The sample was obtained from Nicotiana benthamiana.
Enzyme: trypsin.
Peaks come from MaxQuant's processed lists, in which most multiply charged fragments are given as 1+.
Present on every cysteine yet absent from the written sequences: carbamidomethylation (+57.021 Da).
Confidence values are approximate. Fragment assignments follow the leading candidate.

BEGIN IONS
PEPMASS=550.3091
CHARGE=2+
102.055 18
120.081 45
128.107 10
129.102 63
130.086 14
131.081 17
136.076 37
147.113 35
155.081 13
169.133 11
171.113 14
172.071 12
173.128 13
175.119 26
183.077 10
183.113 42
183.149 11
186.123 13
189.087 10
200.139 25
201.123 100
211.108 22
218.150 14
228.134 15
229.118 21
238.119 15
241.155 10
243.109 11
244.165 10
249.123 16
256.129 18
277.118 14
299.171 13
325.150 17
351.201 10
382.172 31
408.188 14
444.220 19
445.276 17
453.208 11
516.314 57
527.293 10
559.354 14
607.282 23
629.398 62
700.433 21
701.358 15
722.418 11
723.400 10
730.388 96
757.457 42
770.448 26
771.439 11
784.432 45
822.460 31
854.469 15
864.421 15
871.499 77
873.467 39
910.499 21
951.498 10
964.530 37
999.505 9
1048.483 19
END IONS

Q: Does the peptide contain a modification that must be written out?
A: No, none.

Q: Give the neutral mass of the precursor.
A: With 1.00728 as the proton mass, (m/z − 1.00728) × 2 = 1098.604 Da.

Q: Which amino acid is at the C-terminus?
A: Lysine, symbol K.

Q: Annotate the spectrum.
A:
  147.113 y1 +K
  218.150 y2 +A
  445.276 y4 +NL
  516.314 y5 +A
  629.398 y6 +I
  700.433 y7 +A
  757.457 y8 +G
  871.499 y9 +N
  229.118 b2 +EV
  129.102 y1-H2O
  130.086 y1-NH3
  200.139 y2-H2O
  854.469 y9-NH3
  211.108 b2-H2O
  325.150 b3-H2O
  382.172 b4-H2O
  453.208 b5-H2O
  102.055 a1
  201.123 a2
  243.109 int(NGA)
  299.171 int(IAN)

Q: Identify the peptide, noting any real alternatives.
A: EVNGAIANLAK [99%]

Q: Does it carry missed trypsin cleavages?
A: It has none.

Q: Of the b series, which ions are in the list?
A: b2.

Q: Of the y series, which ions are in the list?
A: y1, y2, y4, y5, y6, y7, y8 and y9.

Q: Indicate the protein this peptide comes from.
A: ATP-dependent helicase BRM (LOC104238854, A0A1U7XYM9, Nicotiana sylvestris), residues 1597 to 1607 (other genes whose proteins hold it: 2).